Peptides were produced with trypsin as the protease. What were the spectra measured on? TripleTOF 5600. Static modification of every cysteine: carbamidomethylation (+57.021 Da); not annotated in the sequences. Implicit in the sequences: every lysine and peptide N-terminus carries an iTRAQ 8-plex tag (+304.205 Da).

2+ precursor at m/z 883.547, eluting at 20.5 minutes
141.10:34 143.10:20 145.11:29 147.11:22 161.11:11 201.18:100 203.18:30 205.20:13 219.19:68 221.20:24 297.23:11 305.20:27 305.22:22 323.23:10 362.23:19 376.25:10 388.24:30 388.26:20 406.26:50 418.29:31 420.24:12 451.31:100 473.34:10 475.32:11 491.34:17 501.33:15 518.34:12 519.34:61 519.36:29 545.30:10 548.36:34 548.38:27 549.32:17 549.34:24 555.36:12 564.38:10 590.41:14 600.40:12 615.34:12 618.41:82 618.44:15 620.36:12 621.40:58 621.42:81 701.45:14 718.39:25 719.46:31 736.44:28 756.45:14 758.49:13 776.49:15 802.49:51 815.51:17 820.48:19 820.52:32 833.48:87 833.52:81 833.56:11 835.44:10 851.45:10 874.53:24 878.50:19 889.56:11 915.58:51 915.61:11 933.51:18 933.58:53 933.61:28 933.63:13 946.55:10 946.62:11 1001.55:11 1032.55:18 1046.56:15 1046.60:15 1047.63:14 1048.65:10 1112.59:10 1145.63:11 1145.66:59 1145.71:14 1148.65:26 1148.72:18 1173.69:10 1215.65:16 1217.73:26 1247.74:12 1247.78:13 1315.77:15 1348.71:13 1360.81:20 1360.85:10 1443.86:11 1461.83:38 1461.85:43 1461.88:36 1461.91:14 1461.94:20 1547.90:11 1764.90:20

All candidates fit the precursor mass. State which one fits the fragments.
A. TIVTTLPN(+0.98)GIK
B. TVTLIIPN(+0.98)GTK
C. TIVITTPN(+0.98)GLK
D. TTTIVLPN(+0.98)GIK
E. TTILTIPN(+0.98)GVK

Candidate A. b and y ion matches: 15 for A, 6 for B, 12 for C, 10 for D and 4 for E.

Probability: 0.99
Annotated peaks: 451.31 -> y1; 621.42 -> y3; 736.44 -> y4; 833.52 -> y5; 1047.63 -> y7; 1247.74 -> y9; 1360.85 -> y10; 406.26 -> b1; 519.34 -> b2; 618.41 -> b3; 719.46 -> b4; 820.52 -> b5; 933.58 -> b6; 1145.66 -> b8; 1315.77 -> b10; 501.33 -> b2-H2O; 600.40 -> b3-H2O; 701.45 -> b4-H2O; 802.49 -> b5-H2O; 915.58 -> b6-H2O; 491.34 -> a2; 590.41 -> a3; 874.53 -> prec-H2O++